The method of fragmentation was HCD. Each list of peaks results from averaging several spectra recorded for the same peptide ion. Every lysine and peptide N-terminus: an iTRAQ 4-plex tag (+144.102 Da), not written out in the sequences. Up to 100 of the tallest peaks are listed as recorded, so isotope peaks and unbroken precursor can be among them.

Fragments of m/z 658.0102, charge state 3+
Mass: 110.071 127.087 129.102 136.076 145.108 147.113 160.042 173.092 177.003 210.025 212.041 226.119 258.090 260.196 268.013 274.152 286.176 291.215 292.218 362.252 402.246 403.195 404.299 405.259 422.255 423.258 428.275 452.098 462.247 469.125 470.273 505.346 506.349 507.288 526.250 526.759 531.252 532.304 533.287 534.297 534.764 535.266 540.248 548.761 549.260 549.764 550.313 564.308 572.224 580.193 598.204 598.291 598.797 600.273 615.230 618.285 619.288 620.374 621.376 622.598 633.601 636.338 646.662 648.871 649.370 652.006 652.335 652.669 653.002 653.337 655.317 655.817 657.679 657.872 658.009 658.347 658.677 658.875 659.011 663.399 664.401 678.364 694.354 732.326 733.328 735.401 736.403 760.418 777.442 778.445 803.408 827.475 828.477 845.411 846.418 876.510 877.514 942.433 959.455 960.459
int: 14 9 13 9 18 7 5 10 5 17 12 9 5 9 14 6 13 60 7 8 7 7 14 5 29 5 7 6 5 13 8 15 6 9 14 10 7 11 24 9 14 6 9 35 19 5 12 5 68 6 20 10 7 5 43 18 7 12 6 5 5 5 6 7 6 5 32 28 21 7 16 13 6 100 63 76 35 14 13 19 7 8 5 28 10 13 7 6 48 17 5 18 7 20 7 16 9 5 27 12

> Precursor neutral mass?
First m/z − 1.00728, then × 3: 1971.009 Da.

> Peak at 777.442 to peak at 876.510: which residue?
The match is valine (V): gap 99.068, residue mass 99.068.

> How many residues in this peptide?
It contains 14 residues.

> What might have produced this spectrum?
1. EETNNLNHVNIQMK | 0.99

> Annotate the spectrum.
658.35 is precursor^3+ iso1, 658.01 is precursor^3+, 291.22 is y1, 777.44 is y5, 658.68 is precursor^3+ iso2, 548.76 is b8^2+, 652.34 is precursor-NH3^3+, 422.26 is y2, 652.67 is precursor-NH3^3+ iso1, 732.33 is b5, 959.46 is b7, 533.29 is y3-NH3, 653.00 is precursor-NH3^3+ iso2, 845.41 is b6, 549.26 is b8^2+ iso1, 663.40 is y4, 145.11 is tag ion, 618.29 is b4, 778.45 is y5 iso1, 876.51 is y6, 655.32 is b10^2+, 110.07 is H immonium, 659.01 is precursor^3+ iso3, 655.82 is b10^2+ iso1, 960.46 is b7 iso1, 550.31 is y3, 532.30 is y3-H2O, 598.29 is b9^2+, 733.33 is b5 iso1, 507.29 is y7^2+, 534.30 is y3-NH3 iso1, 540.25 is b8-NH3^2+, 877.51 is y6 iso1, 292.22 is y1 iso1, 846.42 is b6 iso1, 619.29 is b4 iso1, 598.80 is b9^2+ iso1, 664.40 is y4 iso1, 653.34 is precursor-NH3^3+ iso3, 403.20 is b2, 760.42 is y5-NH3, 274.15 is b1, 423.26 is y2 iso1, 549.76 is b8^2+ iso2, 564.31 is y8^2+, 652.01 is precursor-H2O^3+, 600.27 is b4-H2O, 942.43 is b7-NH3

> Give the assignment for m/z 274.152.
m/z: 274.152 | Ion: b1 | Description: the first residue (E), charge 1+

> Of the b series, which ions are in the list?
b1, b2, b4, b5, b6, b7, b8, b9 and b10.